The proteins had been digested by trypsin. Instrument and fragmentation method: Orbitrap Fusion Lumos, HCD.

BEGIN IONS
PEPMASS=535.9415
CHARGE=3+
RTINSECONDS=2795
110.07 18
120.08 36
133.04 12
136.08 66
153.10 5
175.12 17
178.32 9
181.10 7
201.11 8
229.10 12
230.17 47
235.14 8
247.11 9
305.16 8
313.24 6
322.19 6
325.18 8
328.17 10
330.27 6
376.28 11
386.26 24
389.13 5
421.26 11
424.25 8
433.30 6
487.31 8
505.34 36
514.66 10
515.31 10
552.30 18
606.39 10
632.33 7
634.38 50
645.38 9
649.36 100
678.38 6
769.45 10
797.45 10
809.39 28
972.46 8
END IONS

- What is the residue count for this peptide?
  10 amino acid residues.

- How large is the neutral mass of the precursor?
  1604.803 Da, calculated as (m/z − 1.00728) × 3.

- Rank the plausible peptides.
  * FK(tmt)EYC(cam)PMVFR (confidence 0.99)

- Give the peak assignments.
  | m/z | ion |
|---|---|
| 120.08 | F immonium |
| 133.04 | C(cam) immonium |
| 136.08 | Y immonium |
| 175.12 | y1 |
| 201.11 | int. PM-CO |
| 229.10 | int. PM |
| 230.17 | tag ion |
| 305.16 | y2-NH3 |
| 322.19 | y2 |
| 325.18 | y5^2 |
| 328.17 | int. PMV |
| 389.13 | int. C(cam)PM |
| 421.26 | y3 |
| 487.31 | int. K(tmt)E |
| 505.34 | b2 |
| 552.30 | y4 |
| 606.39 | a3 |
| 632.33 | y5-NH3 |
| 634.38 | b3 |
| 649.36 | y5 |
| 769.45 | a4 |
| 797.45 | b4 |
| 809.39 | y6 |
| 972.46 | y7 |